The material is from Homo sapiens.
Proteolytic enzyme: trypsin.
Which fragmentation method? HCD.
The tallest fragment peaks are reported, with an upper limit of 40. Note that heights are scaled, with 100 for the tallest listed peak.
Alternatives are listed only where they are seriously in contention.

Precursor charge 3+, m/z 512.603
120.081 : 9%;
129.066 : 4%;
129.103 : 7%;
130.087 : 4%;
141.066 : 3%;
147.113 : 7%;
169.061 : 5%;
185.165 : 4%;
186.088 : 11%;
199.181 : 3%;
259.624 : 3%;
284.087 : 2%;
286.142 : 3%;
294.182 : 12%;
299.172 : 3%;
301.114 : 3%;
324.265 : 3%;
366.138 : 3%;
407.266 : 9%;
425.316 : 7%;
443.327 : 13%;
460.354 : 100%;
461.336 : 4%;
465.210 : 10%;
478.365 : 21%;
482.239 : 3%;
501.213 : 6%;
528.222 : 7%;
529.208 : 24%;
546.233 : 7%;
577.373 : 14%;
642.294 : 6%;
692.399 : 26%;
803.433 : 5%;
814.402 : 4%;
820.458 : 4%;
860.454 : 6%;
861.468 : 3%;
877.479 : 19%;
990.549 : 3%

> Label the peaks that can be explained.
120.081: Imm-F, 129.103: y1-H2O, 130.087: y1-NH3, 147.113: y1, 169.061: b2-NH3, 186.088: b2, 286.142: internal DGL, 294.182: y2, 299.172: internal IGQ, 301.114: internal GQD, 407.266: y3, 482.239: b6-CH4SO, 528.222: b6-H2O, 529.208: b6-NH3, 546.233: b6, 577.373: y5, 642.294: b7-NH3, 692.399: y6, 803.433: y7-NH3, 820.458: y7, 860.454: y8-NH3, 877.479: y8

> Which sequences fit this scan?
1. ANGM(+15.99)GVIGQDGLLFK | 99%

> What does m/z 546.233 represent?
The ion at m/z 546.233 is b6, corresponding to the first 6 residues (ANGMGV), charge 1+.

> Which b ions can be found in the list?
b2 and b6.

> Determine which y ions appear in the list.
y1, y2, y3, y5, y6, y7 and y8.

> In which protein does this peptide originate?
Exosome complex component RRP40 (EXOSC3, Q9NQT5), residues 187 to 201.